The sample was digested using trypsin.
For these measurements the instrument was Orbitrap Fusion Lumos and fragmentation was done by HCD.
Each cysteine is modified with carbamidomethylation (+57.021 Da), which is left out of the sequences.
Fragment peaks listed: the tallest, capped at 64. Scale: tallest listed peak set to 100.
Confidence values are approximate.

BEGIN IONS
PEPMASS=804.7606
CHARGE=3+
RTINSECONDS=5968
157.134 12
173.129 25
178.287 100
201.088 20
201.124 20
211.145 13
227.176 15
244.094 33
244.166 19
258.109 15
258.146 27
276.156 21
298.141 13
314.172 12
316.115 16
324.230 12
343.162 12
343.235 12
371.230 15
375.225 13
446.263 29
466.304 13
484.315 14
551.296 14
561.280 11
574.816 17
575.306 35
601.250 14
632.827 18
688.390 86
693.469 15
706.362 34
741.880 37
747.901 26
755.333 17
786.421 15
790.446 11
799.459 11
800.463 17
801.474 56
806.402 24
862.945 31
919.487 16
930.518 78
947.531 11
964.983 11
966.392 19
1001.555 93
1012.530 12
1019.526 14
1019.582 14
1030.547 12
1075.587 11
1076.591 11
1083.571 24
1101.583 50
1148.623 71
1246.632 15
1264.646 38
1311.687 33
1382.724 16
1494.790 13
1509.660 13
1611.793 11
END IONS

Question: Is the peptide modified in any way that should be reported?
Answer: No modifications to list.

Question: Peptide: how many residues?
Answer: Residue count: 23.

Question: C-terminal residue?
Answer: Residue: lysine (K).

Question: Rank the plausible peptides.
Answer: {"SIGLLATSSEAAYFAEIIEAVEK": 0.99}

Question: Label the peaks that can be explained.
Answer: y9+ at 1001.555; y6+ at 688.390; y8+ at 930.518; y10+ at 1148.623; y7+ at 801.474; b12+ at 1101.583; b13+ at 1264.646; y5+ at 575.306; y11+ at 1311.687; y4+ at 446.263; b3+ at 258.146; a2+ at 173.129; b12-H2O+ at 1083.571; y2+ at 276.156; b2+ at 201.124; int. EA at 201.088; y10++ at 574.816; y12+ at 1382.724; int. LL at 227.176; b4+ at 371.230; b13-H2O+ at 1246.632; b5+ at 484.315; b5-H2O+ at 466.304; y3+ at 375.225; b11-H2O+ at 1012.530; int. AEI at 314.172; b11+ at 1030.547; a4+ at 343.235; b16+ at 1611.793; y18++ at 964.983

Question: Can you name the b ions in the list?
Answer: b2, b3, b4, b5, b11, b12, b13 and b16.

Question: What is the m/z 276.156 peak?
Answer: Peak at m/z 276.156, assigned y2+: the last 2 residues (EK), charge 1+.

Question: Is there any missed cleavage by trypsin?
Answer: The peptide contains none.